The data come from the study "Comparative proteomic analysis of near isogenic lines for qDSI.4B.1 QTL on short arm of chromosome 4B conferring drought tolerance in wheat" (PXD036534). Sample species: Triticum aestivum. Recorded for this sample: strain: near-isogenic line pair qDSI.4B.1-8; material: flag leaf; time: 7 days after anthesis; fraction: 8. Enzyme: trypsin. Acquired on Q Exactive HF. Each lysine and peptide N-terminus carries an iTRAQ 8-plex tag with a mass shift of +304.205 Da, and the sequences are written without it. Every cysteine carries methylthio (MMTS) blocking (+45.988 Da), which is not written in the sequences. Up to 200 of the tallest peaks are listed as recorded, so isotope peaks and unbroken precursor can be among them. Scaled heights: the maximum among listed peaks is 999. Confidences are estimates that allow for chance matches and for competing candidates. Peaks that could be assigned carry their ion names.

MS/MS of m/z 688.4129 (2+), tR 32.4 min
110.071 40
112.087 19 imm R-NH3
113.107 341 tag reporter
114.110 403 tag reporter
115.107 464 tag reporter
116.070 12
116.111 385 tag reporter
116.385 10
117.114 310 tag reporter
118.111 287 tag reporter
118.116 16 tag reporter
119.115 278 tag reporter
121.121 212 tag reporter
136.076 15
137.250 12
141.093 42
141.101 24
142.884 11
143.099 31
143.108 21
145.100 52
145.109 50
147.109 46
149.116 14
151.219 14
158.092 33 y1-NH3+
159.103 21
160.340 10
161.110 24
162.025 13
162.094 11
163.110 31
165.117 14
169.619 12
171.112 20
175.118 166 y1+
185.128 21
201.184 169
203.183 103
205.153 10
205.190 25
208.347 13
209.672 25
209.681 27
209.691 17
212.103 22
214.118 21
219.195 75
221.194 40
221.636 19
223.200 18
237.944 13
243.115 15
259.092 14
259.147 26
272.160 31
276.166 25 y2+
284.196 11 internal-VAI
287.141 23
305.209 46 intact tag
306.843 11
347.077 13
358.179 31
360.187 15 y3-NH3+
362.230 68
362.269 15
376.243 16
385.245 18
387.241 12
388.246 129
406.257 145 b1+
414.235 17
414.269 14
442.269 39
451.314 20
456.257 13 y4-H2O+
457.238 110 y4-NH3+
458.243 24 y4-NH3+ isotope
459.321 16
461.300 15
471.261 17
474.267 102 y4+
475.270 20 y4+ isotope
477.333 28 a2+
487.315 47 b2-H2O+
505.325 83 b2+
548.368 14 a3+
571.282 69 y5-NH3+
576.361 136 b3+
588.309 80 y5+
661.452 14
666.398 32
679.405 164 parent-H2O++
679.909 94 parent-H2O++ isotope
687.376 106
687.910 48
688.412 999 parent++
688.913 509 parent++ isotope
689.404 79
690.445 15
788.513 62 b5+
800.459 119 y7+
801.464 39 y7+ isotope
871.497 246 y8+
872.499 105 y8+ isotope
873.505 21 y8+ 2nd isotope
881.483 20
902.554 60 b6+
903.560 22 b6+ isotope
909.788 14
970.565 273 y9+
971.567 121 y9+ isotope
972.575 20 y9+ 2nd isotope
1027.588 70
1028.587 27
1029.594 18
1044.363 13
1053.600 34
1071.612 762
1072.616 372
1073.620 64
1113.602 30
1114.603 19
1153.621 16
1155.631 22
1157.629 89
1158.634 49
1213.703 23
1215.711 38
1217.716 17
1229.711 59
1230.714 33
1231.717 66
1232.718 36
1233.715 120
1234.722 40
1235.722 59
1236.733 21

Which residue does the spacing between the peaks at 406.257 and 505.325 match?
Observed 99.068, residue mass 99.068, matched to valine (V).

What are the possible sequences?
TVAIVNPTTR
Estimated confidence: 0.99
Other candidates: none